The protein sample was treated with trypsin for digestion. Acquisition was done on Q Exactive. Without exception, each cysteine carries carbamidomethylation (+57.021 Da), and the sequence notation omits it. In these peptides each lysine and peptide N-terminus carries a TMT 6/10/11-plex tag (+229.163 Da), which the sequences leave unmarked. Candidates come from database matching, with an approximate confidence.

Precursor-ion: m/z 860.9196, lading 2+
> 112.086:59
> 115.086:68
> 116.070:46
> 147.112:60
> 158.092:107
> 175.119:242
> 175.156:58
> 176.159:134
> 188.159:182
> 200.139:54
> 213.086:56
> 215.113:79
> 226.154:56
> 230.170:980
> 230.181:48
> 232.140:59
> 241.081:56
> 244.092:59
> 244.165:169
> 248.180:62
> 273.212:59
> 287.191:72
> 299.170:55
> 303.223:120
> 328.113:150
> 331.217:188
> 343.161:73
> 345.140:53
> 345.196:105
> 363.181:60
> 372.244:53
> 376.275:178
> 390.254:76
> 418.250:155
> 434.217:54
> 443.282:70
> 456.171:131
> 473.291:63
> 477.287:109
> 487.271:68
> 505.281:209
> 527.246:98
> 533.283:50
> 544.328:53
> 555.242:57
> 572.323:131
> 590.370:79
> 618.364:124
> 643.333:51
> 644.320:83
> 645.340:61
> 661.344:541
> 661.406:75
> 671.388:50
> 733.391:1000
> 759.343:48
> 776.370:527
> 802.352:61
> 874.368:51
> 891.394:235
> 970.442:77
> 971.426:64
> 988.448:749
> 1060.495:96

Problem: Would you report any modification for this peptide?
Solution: Yes, deamidation on N7.

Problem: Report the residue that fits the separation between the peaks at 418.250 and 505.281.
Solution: The separation is 87.031, consistent with serine (S) at residue mass 87.032.

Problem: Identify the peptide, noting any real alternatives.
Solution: TSSLDPN[+0.9840]DQVAMGR, probability 0.99

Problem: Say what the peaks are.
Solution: 175.119 y1; 232.140 y2; 363.181 y3; 434.217 y4; 533.283 y5; 661.344 y6; 776.370 y7; 891.394 y8; 988.448 y9; 331.217 b1; 418.250 b2; 505.281 b3; 618.364 b4; 733.391 b5; 1060.495 b8; 158.092 y1-NH3; 215.113 y2-NH3; 644.320 y6-NH3; 759.343 y7-NH3; 874.368 y8-NH3; 970.442 y9-H2O; 971.426 y9-NH3; 487.271 b3-H2O; 303.223 a1; 390.254 a2; 477.287 a3; 590.370 a4; 213.086 DP internal; 244.092 DQ internal; 299.170 QVA internal; 328.113 DPN[+0.9840] internal; 343.161 DQV internal; 456.171 PN[+0.9840]DQ internal; 555.242 PN[+0.9840]DQV internal; 112.086 Imm-R-NH3; 230.170 intact tag

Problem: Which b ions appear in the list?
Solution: b1, b2, b3, b4, b5 and b8.

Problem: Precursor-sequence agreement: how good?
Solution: Compared with the calculated m/z (860.9223), the error amounts to -3.1 ppm.